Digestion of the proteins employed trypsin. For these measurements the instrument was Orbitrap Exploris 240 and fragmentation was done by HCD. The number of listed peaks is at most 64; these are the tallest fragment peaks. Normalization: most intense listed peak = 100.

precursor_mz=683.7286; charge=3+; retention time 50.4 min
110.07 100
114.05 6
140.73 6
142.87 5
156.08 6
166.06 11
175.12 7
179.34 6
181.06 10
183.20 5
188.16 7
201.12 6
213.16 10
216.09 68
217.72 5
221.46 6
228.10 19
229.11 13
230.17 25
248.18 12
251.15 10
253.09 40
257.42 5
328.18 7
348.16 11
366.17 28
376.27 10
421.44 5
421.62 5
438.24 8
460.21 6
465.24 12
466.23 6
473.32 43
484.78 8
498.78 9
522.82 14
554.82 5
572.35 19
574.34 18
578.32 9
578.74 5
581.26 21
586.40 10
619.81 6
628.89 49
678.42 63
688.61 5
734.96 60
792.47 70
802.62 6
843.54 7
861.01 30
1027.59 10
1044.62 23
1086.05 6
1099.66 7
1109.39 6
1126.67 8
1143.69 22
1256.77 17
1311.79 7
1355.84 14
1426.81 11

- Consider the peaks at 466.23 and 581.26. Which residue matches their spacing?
  Here the gap is 115.03, a match for aspartate (D) with its residue mass of 115.03.

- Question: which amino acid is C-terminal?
  Lysine, i.e. K.

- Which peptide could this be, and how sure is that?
  1) SQIHDIVLVGGSTRIPK(+229.16) (confidence 0.99)

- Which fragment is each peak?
  110.07 -> imm H, 201.12 -> int(DI-CO), 213.16 -> int(IV), 216.09 -> b(2), 229.11 -> int(DI), 230.17 -> whole tag, 251.15 -> int(IH), 253.09 -> int(HD), 328.18 -> int(DIV), 366.17 -> int(IHD), 376.27 -> y(1), 438.24 -> a(4), 465.24 -> int(HDIV), 466.23 -> b(4), 473.32 -> y(2), 522.82 -> y(8)^2, 572.35 -> y(9)^2, 574.34 -> y(14)^3, 581.26 -> b(5), 586.40 -> y(3), 628.89 -> y(10)^2, 678.42 -> y(11)^2, 734.96 -> y(12)^2, 792.47 -> y(13)^2, 843.54 -> y(5), 861.01 -> y(14)^2, 1027.59 -> y(8)-NH3, 1044.62 -> y(8), 1126.67 -> y(9)-NH3, 1143.69 -> y(9), 1256.77 -> y(10), 1355.84 -> y(11)